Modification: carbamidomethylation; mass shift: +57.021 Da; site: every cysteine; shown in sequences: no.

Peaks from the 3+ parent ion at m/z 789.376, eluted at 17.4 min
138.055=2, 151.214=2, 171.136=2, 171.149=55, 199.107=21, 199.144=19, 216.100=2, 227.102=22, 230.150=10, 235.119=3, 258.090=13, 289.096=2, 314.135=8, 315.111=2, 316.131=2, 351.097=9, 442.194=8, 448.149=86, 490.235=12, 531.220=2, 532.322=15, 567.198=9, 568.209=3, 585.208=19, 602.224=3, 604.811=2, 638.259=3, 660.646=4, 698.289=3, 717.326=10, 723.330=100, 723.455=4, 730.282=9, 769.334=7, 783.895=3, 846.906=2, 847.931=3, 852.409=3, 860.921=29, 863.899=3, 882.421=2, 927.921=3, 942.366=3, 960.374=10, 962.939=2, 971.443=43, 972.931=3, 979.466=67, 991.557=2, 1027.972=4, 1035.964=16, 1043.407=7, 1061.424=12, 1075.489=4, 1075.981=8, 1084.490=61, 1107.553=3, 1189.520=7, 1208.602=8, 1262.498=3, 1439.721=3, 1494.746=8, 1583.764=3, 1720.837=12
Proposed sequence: VVPESQCQTETKPLAIHPCGD - 0.99
PTMs: only the fixed ones
Explained intensity: 82%
Cleavages seen: 15 of 20
Protein's organism: Mus musculus
Peptide ends: one end was not made by the enzyme
Order not fixed by the main ion series: Q8-E10, C19-D21
Peak annotations: 171.149: a2 | 199.107: int(PE-CO) | 199.144: b2 | 227.102: int(PE) | 230.150: int(TK) | 235.119: int(HP) | 258.090: int(PC) | 289.096: int(QC) | 314.135: int(PES) | 315.111: int(PCG) | 351.097: y3 | 442.194: int(PESQ) | 448.149: y4 | 490.235: y9++ | 532.322: int(PLAIH) | 567.198: y5-H2O | 585.208: y5 | 602.224: int(PESQC) | 604.811: y11++ | 698.289: y6 | 723.330: y19+++ | 730.282: int(PESQCQ) | 769.334: y7 | 783.895: y14++ | 863.899: y15++ | 882.421: y8 | 927.921: y16++ | 962.939: y17-NH3++ | 971.443: y17++ | 979.466: y9 | 1035.964: y18++ | 1075.489: y19-H2O++ | 1075.981: y19-NH3++ | 1084.490: y19++ | 1107.553: y10 | 1208.602: y11

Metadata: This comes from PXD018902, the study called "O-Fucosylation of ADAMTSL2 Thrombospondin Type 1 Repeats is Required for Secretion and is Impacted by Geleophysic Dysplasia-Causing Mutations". Species of origin: Mus musculus. Sample details: strain: HEK293T (expression host); material: purified recombinant ADAMTSL2-Myc-6xHis protein. The proteins underwent trypsin digestion. Recorded with HCD fragmentation (instrument: Q Exactive).